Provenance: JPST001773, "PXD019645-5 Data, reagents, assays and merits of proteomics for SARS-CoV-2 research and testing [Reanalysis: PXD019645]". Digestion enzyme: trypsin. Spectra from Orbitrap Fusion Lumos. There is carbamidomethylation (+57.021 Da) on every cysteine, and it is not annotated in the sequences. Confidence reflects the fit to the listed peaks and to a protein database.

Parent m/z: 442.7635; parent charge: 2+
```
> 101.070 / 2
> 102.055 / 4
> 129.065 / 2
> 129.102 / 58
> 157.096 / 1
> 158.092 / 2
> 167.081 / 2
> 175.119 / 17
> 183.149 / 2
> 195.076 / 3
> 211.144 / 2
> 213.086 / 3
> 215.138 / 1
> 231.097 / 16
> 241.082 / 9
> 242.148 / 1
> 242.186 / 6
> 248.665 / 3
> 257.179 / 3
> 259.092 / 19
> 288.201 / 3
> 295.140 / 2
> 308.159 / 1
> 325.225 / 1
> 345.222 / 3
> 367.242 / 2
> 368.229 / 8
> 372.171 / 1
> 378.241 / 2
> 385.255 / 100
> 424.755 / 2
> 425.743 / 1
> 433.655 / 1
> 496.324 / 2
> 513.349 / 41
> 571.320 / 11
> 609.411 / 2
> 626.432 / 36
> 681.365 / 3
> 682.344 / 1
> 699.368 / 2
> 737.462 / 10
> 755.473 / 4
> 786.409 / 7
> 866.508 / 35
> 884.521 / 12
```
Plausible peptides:
* EEIKPIR (confidence 0.80)
* EELKPIR (confidence 0.20)
I/L variants: identical fragment masses.
Observed mass: 883.512 Da
Annotation (top candidate):
mz,ion
102.055,a1+
158.092,y1-NH3+
175.119,y1+
183.149,internal PI-CO
211.144,internal PI
231.097,a2+
241.082,b2-H2O+
242.186,internal IK
248.665,y4-NH3++
257.179,y4++
259.092,b2+
288.201,y2+
367.242,y3-H2O+
368.229,y3-NH3+
372.171,b3+
378.241,y6++
385.255,y3+
496.324,y4-NH3+
513.349,y4+
609.411,y5-NH3+
626.432,y5+
737.462,y6-H2O+
755.473,y6+
884.521,prec+